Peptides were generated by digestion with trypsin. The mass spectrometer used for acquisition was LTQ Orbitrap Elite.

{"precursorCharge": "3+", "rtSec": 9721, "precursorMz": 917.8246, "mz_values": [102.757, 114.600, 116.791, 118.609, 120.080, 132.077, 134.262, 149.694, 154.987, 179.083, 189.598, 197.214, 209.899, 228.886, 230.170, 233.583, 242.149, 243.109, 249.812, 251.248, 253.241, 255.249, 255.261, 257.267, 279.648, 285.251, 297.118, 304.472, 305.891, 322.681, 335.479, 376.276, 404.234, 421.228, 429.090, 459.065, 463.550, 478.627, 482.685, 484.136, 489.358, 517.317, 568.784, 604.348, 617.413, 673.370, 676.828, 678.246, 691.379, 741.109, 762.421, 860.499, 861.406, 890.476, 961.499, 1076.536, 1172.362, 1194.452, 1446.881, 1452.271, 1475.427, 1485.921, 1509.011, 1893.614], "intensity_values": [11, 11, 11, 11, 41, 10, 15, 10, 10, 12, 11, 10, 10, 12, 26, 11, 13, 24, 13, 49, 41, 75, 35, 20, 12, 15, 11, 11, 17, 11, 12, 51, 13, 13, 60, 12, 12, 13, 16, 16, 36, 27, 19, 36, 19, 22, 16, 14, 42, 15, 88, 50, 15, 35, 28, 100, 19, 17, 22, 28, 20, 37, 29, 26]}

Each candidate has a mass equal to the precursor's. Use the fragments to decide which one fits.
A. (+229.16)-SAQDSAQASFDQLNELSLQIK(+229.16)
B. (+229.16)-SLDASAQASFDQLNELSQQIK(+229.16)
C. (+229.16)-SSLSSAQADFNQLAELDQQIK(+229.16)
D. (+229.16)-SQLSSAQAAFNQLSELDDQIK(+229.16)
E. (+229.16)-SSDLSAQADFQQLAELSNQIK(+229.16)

C
Matched b and y ion counts: 3 for A, 3 for B, 12 for C, 3 for D and 4 for E.

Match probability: 99%
Fragment annotation: y1+ +K(+229.16) at 376.276; y2+ +I at 489.358; y3+ +Q at 617.413; y5+ +DQ at 860.499; b2+ +(+229.16)-SS at 404.234; b3+ +L at 517.317; b4+ +S at 604.348; b5+ +S at 691.379; b6+ +A at 762.421; b7+ +Q at 890.476; b8+ +A at 961.499; b9+ +D at 1076.536; b5-H2O+ at 673.370; imm F at 120.080; whole tag at 230.170